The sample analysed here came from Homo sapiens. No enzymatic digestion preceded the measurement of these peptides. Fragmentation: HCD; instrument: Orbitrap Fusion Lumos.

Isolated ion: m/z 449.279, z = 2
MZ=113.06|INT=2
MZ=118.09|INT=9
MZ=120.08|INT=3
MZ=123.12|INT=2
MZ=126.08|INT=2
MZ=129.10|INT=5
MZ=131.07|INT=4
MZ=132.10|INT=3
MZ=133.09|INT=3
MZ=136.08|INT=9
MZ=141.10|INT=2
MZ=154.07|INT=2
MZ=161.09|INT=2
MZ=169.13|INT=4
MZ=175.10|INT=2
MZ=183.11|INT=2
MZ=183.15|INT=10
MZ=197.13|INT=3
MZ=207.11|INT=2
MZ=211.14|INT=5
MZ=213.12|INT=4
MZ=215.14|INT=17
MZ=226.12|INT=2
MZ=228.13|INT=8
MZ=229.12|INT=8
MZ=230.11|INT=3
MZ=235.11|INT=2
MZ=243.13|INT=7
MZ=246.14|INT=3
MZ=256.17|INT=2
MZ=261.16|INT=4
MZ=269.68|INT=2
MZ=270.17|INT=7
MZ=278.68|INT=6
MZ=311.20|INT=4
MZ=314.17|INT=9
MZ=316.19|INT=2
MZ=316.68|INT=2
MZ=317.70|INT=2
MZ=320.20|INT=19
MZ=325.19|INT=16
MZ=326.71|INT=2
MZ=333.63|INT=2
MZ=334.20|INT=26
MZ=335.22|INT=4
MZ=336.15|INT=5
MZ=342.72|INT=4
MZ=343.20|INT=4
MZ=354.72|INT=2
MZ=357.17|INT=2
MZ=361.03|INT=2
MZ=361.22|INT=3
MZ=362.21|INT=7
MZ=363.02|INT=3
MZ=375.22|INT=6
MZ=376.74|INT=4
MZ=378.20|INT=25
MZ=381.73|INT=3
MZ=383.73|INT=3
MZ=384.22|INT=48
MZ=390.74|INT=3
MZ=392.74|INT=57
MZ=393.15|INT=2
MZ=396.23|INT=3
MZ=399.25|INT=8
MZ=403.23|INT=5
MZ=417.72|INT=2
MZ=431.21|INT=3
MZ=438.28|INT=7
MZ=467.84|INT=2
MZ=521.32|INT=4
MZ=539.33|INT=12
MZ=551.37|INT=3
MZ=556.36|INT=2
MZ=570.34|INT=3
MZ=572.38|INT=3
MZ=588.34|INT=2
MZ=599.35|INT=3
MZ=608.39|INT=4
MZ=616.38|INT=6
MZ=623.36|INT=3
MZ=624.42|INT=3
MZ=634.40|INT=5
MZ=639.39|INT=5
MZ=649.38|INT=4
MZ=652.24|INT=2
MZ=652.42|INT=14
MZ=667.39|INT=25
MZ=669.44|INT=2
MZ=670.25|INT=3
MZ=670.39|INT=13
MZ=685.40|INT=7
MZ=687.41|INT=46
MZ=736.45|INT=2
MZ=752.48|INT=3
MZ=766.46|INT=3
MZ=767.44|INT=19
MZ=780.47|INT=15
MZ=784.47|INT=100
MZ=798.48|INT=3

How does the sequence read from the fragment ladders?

The 2+ precursor ion, m/z 449.279, has neutral mass 896.543 Da.

y ions in order from the C-terminus, measured from water plus a proton (19.018):
y1 118.09: +99.07 = V
y2 246.14: +128.05 = Q
y 616.38: +370.24 = residues not identified by this step
y 687.41: +71.03 = A
y 784.47: +97.06 = P
The last y ion falls 113.08 short of MH+, which corresponds to L/I

Here is the b series, read from the N-terminus and starting from a proton (1.007):
b2 211.14: +210.13 = maybe L/I + P; order not shown
b4 438.28: +227.14 = maybe A + R, or L/I + N, or Q + V; order not shown
b5 551.37: +113.09 = L/I
b6 652.42: +101.05 = T
b7 780.47: +128.05 = Q
Remaining mass between the last b ion and MH+ - H2O: 99.07 = V

Across the two ladders, b 438.28 to the complement of y 616.38: 156.10 = R

Matched to LPARLTQV, 896.544 Da calc. Telling L from I takes more than these masses.

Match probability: 99%
Labelled peaks: 118.09 = y1, 246.14 = y2, 616.38 = y5, 687.41 = y6, 784.47 = y7, 392.74 = y7(2+), 211.14 = b2, 438.28 = b4, 551.37 = b5, 652.42 = b6, 326.71 = b6(2+), 780.47 = b7, 390.74 = b7(2+), 228.13 = y2-H2O, 229.12 = y2-NH3, 599.35 = y5-NH3, 670.39 = y6-NH3, 766.46 = y7-H2O, 767.44 = y7-NH3, 383.73 = y7-H2O(2+), 384.22 = y7-NH3(2+), 634.40 = b6-H2O, 317.70 = b6-H2O(2+), 381.73 = b7-H2O(2+), 183.15 = a2, 624.42 = a6, 752.48 = a7, 197.13 = int(LT-H2O), 215.14 = int(LT), 230.11 = int(TQ), 539.33 = int(PARLT), 667.39 = int(PARLTQ)